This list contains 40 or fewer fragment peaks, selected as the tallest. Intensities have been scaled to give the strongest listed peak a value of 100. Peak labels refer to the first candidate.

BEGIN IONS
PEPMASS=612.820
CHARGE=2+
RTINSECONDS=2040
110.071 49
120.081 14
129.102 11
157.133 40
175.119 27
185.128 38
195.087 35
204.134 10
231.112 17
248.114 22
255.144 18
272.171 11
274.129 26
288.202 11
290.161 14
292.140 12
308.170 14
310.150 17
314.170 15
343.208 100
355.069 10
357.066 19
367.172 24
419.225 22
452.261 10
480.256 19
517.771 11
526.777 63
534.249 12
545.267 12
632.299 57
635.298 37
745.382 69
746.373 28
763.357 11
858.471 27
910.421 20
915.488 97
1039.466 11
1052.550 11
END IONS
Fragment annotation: 175.119 [y1 +R] | 272.171 [y2 +P] | 343.208 [y3 +A] | 545.267 [y5 +SD] | 632.299 [y6 +S] | 745.382 [y7 +L] | 858.471 [y8 +L] | 915.488 [y9 +G] | 1052.550 [y10 +H] | 526.777 [y10++] | 310.150 [b3 +ATH] | 367.172 [b4 +G] | 480.256 [b5 +L] | 255.144 [y2-NH3] | 517.771 [y10-H2O++] | 292.140 [b3-H2O] | 452.261 [a5] | 195.087 [int(HG)] | 308.170 [int(HGL)] | 110.071 [immonium H]
Best match: ATHGLLSSDAPR [99%]
Chemical formula: C51H85N17O18
Calculated monoisotopic mass: 1223.6258 Da
Intensity explained: 64%
Bond coverage: 9 of 11
Precursor neutral mass: 1223.625 Da

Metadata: Sampled organism(s): Homo sapiens. MS/MS fragmentation: HCD.